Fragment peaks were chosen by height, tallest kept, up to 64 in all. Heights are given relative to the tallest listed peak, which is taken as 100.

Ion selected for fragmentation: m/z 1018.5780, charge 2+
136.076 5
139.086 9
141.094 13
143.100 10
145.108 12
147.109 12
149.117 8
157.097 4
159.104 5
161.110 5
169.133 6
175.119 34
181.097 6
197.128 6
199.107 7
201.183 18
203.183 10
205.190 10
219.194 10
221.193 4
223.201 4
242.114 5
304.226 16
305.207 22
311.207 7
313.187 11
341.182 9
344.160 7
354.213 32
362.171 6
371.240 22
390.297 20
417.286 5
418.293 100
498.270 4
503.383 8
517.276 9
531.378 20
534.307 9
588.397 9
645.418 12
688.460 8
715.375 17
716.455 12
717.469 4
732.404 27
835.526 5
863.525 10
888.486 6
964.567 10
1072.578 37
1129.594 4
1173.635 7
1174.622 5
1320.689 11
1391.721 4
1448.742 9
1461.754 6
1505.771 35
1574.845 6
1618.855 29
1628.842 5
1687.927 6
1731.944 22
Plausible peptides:
* (itraq8)-LLGGAFTPSGVPTYPVR	almost certain
PTMs: an iTRAQ 8-plex tag on the N-terminus
Mass error: +0.3 ppm
Intensity explained: 69%
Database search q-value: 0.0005
Protein: Rieske domain-containing protein (PTTT1_LOCUS2448, A0A8J9X0V7)
Residues: 89-105
Organism: Phaeodactylum tricornutum
Fragment assignments:
b1	418.293
y10	1072.578
y15	1505.771
y1	175.119
y3-NH3	354.213
y16	1618.855
y6	732.404
y3	371.240
b2	531.378
a1	390.297
y6-NH3	715.375
b5	716.455
b4	645.418
y12	1320.689
b6	863.525
b7	964.567
y14	1448.742
int PSGV	341.182
b3	588.397
y4-NH3	517.276
y4	534.307
a5	688.460
a2	503.383
int TP	199.107
int PTY-H2O	344.160
y11	1173.635
int TP-H2O	181.097
int VP-CO	169.133
int PTY	362.171
y8	888.486
int VP	197.128
a6	835.526
immonium Y	136.076
int PSG	242.114
int GV	157.097
y13	1391.721

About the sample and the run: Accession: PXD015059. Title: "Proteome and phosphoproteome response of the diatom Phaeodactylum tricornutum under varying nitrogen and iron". Derived from Phaeodactylum tricornutum. Conditions of this sample: material: cells. Proteins were subjected to digestion with trypsin. Spectrometer: LTQ Orbitrap Velos.